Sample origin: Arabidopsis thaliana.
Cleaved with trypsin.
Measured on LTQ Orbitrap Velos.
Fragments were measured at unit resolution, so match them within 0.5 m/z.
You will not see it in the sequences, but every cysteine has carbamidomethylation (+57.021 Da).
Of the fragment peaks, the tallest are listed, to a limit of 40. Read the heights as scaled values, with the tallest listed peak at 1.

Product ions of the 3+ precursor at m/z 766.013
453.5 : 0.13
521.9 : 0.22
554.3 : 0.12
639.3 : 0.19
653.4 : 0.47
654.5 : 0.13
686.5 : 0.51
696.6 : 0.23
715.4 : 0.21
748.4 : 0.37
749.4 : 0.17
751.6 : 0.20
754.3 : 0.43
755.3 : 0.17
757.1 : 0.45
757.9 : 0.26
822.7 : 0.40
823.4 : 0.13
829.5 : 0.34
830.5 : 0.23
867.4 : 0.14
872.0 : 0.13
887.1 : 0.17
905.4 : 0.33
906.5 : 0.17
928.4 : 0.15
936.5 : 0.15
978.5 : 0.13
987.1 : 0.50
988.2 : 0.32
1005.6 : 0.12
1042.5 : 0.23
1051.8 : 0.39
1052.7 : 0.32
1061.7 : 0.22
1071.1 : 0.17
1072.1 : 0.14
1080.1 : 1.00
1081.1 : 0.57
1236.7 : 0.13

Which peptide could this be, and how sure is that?
HGETVDVEEEEHHDVLHER
Estimated confidence: 99%
Runners-up: n/a

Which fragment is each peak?
1080.1 = y18^2, 987.1 = y16^2, 653.4 = y5, 822.7 = b14^2, 1051.8 = y17^2, 829.5 = y13^2, 905.4 = y7, 696.6 = b12^2, 1042.5 = y8, 521.9 = y8^2, 1061.7 = b18^2, 715.4 = y11^2, 639.3 = b6, 906.5 = y7 M+1, 1071.1 = y18-18^2, 887.1 = y14^2, 928.4 = b16^2, 936.5 = y15^2, 867.4 = b8, 872.0 = b15^2, 654.5 = y5 M+1, 453.5 = y7^2, 554.3 = y4

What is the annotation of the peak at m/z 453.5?
Identity of m/z 453.5: y7^2 - the last 7 residues (HDVLHER), charge 2+.

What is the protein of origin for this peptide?
At2g44720/F16B22.21 (At2g44710, Q8RWQ1), residues 190 to 208; it is shared, with other genes numbering 4.